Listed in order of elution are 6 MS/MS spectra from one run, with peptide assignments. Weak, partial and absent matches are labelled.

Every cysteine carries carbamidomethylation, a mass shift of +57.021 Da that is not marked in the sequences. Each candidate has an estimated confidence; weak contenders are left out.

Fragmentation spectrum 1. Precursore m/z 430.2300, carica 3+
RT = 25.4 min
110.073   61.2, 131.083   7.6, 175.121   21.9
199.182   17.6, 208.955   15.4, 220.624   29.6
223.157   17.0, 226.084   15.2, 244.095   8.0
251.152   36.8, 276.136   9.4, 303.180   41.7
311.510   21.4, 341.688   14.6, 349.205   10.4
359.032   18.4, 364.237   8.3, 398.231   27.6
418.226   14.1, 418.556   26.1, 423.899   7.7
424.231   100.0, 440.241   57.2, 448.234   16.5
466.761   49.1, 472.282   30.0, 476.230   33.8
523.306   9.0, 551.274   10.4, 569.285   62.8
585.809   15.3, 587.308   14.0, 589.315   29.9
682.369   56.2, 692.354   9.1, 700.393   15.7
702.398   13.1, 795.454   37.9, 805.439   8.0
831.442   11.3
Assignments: precursor-H2O^3 = 424.23, y4 = 569.29, Imm-H = 110.07, y3 = 440.24, y5 = 682.37, y7^2 = 466.76, y2 = 303.18, y6 = 795.45, LH internal = 251.15, b4-H2O = 476.23, b5-H2O = 589.32, y3^2 = 220.62, y6^2 = 398.23, y1 = 175.12, y7^3 = 311.51, LH-CO internal = 223.16, b2-H2O = 226.08, y5^2 = 341.69, b6-H2O = 702.40, b7-H2O = 831.44, y8^3 = 349.21, y4-H2O = 551.27, y8^2 = 523.31, LHL internal = 364.24, b2 = 244.10
Best hit: Q[+0.9840]NLHLIEHQR
Match confidence: 0.75
Also possible: QN[+0.9840]LHLIEHQR (prob. 0.15)
The doubt is over which residue is modified.

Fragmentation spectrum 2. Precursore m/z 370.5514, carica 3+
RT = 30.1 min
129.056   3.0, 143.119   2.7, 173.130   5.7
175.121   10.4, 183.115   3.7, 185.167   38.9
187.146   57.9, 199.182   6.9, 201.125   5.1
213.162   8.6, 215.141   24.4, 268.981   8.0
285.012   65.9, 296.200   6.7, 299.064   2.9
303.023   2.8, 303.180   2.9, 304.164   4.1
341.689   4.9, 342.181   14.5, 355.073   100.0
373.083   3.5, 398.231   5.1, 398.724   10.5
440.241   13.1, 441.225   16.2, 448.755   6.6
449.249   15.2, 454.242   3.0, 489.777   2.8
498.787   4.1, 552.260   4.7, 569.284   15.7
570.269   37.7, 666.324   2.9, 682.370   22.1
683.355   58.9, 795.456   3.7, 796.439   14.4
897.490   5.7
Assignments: y5 = 683.36, TL-CO internal = 187.15, a2 = 185.17, y4 = 570.27, TL internal = 215.14, y3 = 441.23, y7^2 = 449.25, y5^2 = 342.18, y6 = 796.44, y7-H2O^2 = 440.24, y6^2 = 398.72, y1 = 175.12, b2 = 213.16, b3-H2O = 296.20, VT-CO internal = 173.13, y7 = 897.49, VT internal = 201.13, y4-H2O = 552.26, y2 = 304.16, y8^2 = 498.79, VT-H2O internal = 183.12, y5-NH3 = 666.32, y8-H2O^2 = 489.78
Best hit: IVTLIEHQ[+0.9840]R
Match confidence: 0.99

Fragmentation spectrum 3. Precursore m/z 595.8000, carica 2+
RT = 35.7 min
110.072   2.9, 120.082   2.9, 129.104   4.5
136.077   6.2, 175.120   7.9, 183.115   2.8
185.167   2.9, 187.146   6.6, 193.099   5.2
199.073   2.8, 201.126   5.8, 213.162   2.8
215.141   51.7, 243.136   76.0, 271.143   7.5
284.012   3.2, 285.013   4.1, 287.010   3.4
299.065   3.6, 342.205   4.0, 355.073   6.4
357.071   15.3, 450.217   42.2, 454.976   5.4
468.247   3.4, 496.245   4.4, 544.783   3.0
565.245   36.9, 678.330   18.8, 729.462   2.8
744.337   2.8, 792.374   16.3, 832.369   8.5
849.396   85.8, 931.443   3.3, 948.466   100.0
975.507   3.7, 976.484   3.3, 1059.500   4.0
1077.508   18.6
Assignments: y9 = 948.47, y8 = 849.40, b2 = 243.14, a2 = 215.14, y4 = 450.22, y5 = 565.25, y6 = 678.33, y10 = 1077.51, y7 = 792.37, y8-NH3 = 832.37, y1 = 175.12, VGN internal = 271.14, b5-NH3 = 496.25, y10-H2O = 1059.50, b3 = 342.21, y9-NH3 = 931.44
Best hit: IEVGNLDGSMR
Match confidence: 0.99

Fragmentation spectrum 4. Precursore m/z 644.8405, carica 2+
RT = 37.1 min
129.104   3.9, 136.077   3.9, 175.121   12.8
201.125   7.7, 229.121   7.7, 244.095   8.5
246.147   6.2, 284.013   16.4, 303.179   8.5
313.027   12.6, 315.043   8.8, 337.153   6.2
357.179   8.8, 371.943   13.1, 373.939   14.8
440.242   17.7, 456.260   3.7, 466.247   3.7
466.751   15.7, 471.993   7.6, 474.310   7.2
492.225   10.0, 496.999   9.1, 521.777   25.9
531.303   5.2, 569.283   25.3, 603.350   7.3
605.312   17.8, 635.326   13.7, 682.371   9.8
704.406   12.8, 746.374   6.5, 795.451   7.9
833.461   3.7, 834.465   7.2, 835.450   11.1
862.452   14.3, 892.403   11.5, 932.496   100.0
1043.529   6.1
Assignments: y7 = 932.50, y4 = 569.28, y3 = 440.24, y7^2 = 466.75, y1 = 175.12, y5 = 682.37, b3 = 357.18, b2 = 244.10, y2 = 303.18, y6 = 795.45, N[+0.9840]L-CO internal = 201.13, N[+0.9840]L internal = 229.12
Best hit: QN[+0.9840]LHLIEHQR
Match confidence: 0.60
Also possible: Q[+0.9840]NLHLIEHQR (prob. 0.30); LDQPMTEIVSR (prob. 0.05)

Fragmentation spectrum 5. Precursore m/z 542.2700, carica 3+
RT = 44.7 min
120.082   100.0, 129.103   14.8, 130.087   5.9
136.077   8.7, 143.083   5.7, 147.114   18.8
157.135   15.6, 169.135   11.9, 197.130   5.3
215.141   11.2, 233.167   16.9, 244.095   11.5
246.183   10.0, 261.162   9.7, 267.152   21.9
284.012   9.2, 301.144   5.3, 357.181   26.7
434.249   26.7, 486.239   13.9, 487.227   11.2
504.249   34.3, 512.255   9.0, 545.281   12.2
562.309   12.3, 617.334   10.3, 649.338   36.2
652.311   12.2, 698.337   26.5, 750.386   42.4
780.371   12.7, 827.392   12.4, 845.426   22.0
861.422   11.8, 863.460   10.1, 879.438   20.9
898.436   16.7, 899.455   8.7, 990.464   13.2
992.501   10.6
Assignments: Imm-F = 120.08, y7 = 750.39, y6 = 649.34, b4 = 504.25, b3 = 357.18, y4 = 434.25, y8 = 879.44, y1 = 147.11, IF-CO internal = 233.17, y1-H2O = 129.10, b4-H2O = 486.24, y9-H2O = 990.46, y5 = 562.31, y5-NH3 = 545.28, y8-H2O = 861.42, b2 = 244.10, b4-NH3 = 487.23, b5 = 617.33, y2 = 246.18, IF internal = 261.16, y1-NH3 = 130.09
Best hit: QDIFIEETSQGMVK
Match confidence: 0.99

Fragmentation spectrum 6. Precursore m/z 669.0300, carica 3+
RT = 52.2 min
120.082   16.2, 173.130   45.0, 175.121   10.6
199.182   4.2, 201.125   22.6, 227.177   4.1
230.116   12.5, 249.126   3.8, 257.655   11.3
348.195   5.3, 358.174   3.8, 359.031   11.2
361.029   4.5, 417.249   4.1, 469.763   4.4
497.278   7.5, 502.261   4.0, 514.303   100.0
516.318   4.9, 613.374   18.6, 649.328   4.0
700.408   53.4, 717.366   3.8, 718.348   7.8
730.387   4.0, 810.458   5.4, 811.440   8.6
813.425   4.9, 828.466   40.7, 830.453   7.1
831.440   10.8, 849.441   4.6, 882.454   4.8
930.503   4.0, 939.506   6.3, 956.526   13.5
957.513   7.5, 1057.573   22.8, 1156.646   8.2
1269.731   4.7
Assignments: y4 = 514.30, y6 = 700.41, a2 = 173.13, y7 = 828.47, y9 = 1057.57, b2 = 201.13, y5 = 613.37, Imm-F = 120.08, y8 = 956.53, TQ internal = 230.12, y4^2 = 257.66, b8-H2O = 831.44, y1 = 175.12, y7-NH3 = 811.44, y10 = 1156.65, b7-H2O = 718.35, y4-NH3 = 497.28, y8-NH3 = 939.51, y7-H2O = 810.46, b3 = 348.20, y11 = 1269.73, b8 = 849.44, y8-H2O^2 = 469.76, y3 = 417.25, b9-H2O = 930.50, TQQ internal = 358.17, FT internal = 249.13
Best hit: SLFTN[+0.9840]TALVTQQSVPIER
Match confidence: 0.98

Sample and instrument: Sample: Homo sapiens. Digestion of the proteins employed trypsin. Peptides were fragmented with HCD.